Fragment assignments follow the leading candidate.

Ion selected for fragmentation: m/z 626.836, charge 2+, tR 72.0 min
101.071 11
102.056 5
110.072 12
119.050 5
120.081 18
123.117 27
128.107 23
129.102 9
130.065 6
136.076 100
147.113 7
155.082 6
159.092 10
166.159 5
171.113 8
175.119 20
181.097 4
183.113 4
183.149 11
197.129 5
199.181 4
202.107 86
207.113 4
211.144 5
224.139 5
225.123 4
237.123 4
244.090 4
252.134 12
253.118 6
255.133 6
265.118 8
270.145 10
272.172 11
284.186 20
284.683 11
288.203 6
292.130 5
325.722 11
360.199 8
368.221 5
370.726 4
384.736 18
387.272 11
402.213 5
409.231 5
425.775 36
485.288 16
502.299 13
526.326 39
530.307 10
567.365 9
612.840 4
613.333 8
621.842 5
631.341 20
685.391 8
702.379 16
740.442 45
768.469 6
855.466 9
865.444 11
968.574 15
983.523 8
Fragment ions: 175.119 -> y1, 360.199 -> y3, 530.307 -> y5, 740.442 -> y7, 370.726 -> y7^2+, 855.466 -> y8, 983.523 -> y9, 270.145 -> b2, 252.134 -> b2-H2O, 253.118 -> b2-NH3, 128.107 -> a1, 101.071 -> immonium Q
Likeliest peptide: (ac)-INQDPLGIQGR - 80%
Measured neutral mass: 1251.657 Da

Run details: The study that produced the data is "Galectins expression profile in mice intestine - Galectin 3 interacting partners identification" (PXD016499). Organism(s): Mus musculus. Sample details: strain: C57BL/6; material: jejunum enterocytes. Digestion enzyme: trypsin. The fragmentation method was HCD.